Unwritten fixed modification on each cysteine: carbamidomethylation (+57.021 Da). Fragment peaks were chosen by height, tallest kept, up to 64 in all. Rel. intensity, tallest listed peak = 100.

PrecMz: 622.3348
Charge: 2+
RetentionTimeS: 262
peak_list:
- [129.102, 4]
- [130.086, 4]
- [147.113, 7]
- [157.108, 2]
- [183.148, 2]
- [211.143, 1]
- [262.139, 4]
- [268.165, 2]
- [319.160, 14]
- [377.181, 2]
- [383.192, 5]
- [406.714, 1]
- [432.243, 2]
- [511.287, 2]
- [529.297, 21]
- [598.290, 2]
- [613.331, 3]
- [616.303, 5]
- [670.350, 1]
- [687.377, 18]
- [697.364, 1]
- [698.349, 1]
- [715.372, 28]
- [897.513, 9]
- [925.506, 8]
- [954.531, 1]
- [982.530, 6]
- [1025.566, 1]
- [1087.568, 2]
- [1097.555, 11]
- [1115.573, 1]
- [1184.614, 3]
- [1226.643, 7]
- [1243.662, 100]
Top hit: RPSSTSVPLGDK
Confidence: 99%
Other contenders: nothing close
Chemical formula: C52H90N16O19
Error: -1.4 ppm
Explained intensity: 94%
Bond coverage: 7 of 11
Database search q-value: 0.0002
Residues the ladder does not order: P2-S6
Assignments:
  129.102 y1-H2O
  130.086 y1-NH3
  147.113 y1
  183.148 int(PL-CO)
  211.143 int(PL)
  262.139 y2
  268.165 int(PLG)
  319.160 y3
  383.192 int(PLGD)
  406.714 b8^2+
  432.243 y4
  511.287 y5-H2O
  529.297 y5
  598.290 b6-H2O
  613.331 parent-H2O^2+
  616.303 b6
  687.377 a7
  697.364 b7-H2O
  698.349 b7-NH3
  715.372 b7
  897.513 a9
  925.506 b9
  954.531 a10
  982.530 b10
  1087.568 y11
  1097.555 b11
  1243.662 parent

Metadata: Digestion was done with trypsin. Run on Orbitrap Fusion Lumos.